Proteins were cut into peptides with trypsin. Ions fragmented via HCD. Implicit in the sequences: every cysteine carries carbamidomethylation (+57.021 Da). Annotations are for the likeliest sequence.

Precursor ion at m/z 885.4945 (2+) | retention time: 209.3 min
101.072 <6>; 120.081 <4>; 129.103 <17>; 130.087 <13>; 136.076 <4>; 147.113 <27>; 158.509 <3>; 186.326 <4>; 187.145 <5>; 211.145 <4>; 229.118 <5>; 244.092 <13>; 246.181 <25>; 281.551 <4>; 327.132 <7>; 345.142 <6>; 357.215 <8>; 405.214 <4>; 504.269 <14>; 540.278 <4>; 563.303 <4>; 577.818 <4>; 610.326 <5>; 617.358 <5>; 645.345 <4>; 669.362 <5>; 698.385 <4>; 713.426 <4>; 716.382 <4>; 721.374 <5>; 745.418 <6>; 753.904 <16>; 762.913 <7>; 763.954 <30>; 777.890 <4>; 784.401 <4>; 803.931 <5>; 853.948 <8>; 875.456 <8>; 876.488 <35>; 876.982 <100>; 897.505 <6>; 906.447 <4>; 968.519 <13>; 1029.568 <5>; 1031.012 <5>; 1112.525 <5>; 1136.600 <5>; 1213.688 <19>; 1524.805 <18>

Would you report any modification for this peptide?
No, none to report.

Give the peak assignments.
  147.113 y1 +K
  246.181 y2 +V
  504.269 y4 +EE
  617.358 y5 +L
  745.418 y6 +Q
  1029.568 y8 +RQ
  1213.688 y10 +AL
  713.426 y12(2+) +LV
  763.954 y13(2+) +T
  244.092 b2 +QD
  345.142 b3 +T
  897.505 b8
  698.385 b12(2+)
  1524.805 b13 +E
  762.913 b13(2+)
  129.103 y1-18
  130.087 y1-17
  357.215 y3-18
  327.132 b3-18
  610.326 b6-18
  1136.600 b10-17
  753.904 b13-18(2+)
  803.931 b14-17(2+)
  101.072 a1
  876.488 p-18(2+)
  876.982 p-17(2+)
  229.118 internal EV

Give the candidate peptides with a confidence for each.
  QDTLVALRQQLEEVK (confident)

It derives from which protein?
RUN and FYVE domain-containing protein 1 (RUFY1, Q96T51), residues 446 to 460.

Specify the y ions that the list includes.
y1, y2, y4, y5, y6, y8, y10, y12 and y13.

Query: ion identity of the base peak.
The peak at m/z 876.982 belongs to p-17(2+), i.e. the whole peptide after loss of ammonia.